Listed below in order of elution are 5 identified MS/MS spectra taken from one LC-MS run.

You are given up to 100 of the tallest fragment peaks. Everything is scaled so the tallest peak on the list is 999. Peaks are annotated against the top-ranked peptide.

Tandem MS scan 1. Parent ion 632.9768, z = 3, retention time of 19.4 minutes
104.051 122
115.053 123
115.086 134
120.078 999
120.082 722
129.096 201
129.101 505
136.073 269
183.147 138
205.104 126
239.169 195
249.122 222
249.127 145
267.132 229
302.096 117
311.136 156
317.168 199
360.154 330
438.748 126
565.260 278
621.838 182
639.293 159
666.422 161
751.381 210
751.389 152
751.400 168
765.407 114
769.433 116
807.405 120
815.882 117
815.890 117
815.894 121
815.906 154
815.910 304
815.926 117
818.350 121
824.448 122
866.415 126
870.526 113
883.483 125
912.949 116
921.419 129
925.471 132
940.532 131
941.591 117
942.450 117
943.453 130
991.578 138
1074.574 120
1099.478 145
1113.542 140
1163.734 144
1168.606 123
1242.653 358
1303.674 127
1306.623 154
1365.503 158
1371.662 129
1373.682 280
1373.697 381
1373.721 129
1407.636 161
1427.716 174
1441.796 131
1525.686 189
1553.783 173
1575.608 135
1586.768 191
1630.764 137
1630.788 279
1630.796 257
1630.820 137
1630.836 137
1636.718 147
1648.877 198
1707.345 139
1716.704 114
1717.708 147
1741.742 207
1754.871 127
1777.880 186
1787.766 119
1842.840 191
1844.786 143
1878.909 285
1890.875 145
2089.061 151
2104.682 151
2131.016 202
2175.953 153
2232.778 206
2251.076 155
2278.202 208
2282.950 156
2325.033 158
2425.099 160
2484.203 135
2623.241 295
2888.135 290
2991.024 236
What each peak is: 104.05 (imm M), 120.08 (imm F), 249.12 (y2-H2O), 267.13 (y2), 621.84 (b11^2), 666.42 (b6), 751.38 (b13^2), 815.89 (b14^2), 1242.65 (b11), 1373.68 (b12), 1630.79 (b14), 1777.88 (b15)
Interpretation: APKKQIQFADDMQEFT
Assignment confidence: probable, 90%
Alternatives: none
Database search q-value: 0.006
Measured neutral mass: 1895.909 Da

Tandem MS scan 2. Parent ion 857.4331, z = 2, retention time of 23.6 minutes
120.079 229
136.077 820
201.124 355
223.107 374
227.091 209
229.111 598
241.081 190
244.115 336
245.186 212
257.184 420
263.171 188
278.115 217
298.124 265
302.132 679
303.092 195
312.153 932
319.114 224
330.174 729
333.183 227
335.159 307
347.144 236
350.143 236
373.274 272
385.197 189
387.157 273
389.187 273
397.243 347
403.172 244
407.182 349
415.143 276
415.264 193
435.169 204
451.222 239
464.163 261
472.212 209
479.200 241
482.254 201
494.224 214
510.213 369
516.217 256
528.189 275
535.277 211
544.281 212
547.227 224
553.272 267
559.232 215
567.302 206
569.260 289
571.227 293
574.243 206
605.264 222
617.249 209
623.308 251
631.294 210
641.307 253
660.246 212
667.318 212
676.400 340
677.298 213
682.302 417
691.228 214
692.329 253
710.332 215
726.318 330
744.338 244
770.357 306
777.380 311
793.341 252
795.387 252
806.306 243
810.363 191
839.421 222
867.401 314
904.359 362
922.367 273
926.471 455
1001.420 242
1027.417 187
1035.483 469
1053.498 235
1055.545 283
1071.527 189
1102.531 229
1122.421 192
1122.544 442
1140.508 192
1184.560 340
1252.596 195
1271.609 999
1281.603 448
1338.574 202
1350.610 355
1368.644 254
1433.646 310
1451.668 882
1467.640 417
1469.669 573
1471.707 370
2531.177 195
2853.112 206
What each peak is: 136.08 (imm Y), 201.12 (a2), 245.19 (y2), 312.15 (b3-H2O), 330.17 (b3), 415.26 (y4-H2O), 641.31 (b11^2), 676.40 (y6), 726.32 (b13-H2O^2), 770.36 (b7-H2O), 926.47 (y8), 1055.55 (y9), 1184.56 (y10), 1271.61 (y11), 1281.60 (b11), 1350.61 (b12-H2O), 1368.64 (b12), 1451.67 (b13-H2O), 1469.67 (b13)
Interpretation: LDTLSEESYKDSTLI
Assignment confidence: secure, 99%
Alternatives: none
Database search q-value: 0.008
Measured neutral mass: 1712.852 Da

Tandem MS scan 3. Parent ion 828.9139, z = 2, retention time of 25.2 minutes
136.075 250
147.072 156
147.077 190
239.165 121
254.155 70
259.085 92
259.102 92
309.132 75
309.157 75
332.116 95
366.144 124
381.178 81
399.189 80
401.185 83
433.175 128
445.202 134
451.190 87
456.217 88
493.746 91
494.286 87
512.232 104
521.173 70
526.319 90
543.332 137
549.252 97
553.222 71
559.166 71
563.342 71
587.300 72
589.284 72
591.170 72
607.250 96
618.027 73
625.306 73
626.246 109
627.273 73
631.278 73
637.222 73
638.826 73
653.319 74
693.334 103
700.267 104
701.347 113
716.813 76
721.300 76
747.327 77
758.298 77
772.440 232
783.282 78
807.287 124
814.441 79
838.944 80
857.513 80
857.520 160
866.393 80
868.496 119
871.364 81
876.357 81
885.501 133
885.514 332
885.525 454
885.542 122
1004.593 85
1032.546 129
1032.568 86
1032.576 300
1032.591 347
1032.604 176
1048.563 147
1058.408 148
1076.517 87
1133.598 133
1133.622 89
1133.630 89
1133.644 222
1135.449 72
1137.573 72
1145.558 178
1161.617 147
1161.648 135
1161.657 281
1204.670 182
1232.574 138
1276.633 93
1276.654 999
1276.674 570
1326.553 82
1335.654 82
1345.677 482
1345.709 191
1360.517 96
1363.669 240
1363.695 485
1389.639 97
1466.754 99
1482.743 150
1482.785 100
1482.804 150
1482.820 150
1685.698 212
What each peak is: 147.08 (y1), 381.18 (y3), 543.33 (b5), 638.83 (b11^2), 772.44 (b7), 857.52 (a8), 868.50 (b8-NH3), 885.51 (b8), 1004.59 (a9), 1032.59 (b9), 1133.63 (a10), 1161.62 (b10), 1276.65 (b11), 1345.68 (b12-H2O), 1363.70 (b12)
Interpretation: ISVSRQTLFEDSFQ
Assignment confidence: probable, 95%
Alternatives: none
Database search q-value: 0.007
Measured neutral mass: 1655.813 Da

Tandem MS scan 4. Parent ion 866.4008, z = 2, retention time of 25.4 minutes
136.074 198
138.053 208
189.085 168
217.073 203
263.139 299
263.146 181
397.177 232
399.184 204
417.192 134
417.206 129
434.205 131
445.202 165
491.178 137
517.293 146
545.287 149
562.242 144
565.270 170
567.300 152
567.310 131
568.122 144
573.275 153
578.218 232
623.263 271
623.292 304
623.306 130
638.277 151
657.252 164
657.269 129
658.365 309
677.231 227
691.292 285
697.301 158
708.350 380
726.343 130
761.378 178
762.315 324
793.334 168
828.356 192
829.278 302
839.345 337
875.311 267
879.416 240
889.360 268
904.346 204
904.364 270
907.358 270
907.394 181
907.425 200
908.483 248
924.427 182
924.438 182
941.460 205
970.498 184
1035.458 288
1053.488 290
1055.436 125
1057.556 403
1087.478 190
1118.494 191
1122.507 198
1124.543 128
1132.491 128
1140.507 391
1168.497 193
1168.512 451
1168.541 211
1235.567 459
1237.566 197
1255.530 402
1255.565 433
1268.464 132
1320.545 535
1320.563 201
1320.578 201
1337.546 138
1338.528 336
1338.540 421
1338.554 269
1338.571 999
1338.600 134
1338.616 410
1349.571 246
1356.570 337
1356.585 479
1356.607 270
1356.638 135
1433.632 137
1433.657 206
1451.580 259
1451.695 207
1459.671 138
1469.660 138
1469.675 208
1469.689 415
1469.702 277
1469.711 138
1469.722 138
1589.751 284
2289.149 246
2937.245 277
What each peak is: 136.07 (imm Y), 189.09 (a2), 263.14 (y2), 399.18 (b4-H2O), 417.19 (b4), 657.27 (b6-H2O), 726.34 (b13-H2O^2), 762.32 (b7), 907.36 (b8-H2O), 970.50 (y8), 1035.46 (b9-H2O), 1053.49 (b9), 1140.51 (a10), 1168.50 (b10), 1168.54 (y10-H2O), 1255.53 (b11), 1338.57 (b12-H2O), 1356.59 (b12), 1469.66 (b13)
Interpretation: DTLSEESYKDSTLIM
Assignment confidence: secure, 98%
Alternatives: none
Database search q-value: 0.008
Measured neutral mass: 1730.787 Da

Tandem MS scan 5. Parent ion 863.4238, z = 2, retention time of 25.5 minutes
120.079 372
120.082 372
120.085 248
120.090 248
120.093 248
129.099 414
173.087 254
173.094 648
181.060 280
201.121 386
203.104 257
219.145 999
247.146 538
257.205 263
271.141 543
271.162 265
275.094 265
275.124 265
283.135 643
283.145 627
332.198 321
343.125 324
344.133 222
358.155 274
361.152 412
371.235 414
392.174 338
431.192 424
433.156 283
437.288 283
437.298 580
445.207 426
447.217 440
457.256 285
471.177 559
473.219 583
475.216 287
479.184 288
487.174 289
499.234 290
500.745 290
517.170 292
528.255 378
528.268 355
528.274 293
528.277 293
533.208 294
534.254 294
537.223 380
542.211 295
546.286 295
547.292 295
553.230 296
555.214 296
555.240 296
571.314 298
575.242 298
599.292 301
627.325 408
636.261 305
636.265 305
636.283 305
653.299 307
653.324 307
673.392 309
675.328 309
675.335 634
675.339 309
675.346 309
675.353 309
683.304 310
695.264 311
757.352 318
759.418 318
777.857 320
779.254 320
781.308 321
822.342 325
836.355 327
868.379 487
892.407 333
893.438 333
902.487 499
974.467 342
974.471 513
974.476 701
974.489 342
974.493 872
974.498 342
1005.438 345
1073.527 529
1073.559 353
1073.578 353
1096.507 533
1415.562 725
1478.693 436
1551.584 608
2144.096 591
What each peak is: 120.08 (imm F), 219.15 (a2), 247.15 (b2), 332.20 (y3), 447.22 (y4), 528.27 (y10-H2O^2), 528.28 (y5-H2O), 546.29 (y5), 636.27 (b5-NH3), 653.30 (b5), 675.33 (y6), 974.48 (y9), 1073.56 (y10)
Interpretation: VFENYVADIEVDGKQ
Assignment confidence: probable, 90%
Alternatives: none
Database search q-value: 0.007
Measured neutral mass: 1724.833 Da

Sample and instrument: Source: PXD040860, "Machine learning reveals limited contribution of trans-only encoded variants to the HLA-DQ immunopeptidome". This one is from Homo sapiens. The sample: run type: fraction series; material: HLA-homozygous B lymphoblastoid cells; medium: RPMI with 15% fetal bovine serum and sodium pyruvate; extract: HLA-DQ-bound peptides (SPVL3 antibody affinity eluate); fraction: RP-HPLC fraction 22. Protease treatment was omitted before the peptides were measured. Acquired on TripleTOF 5600.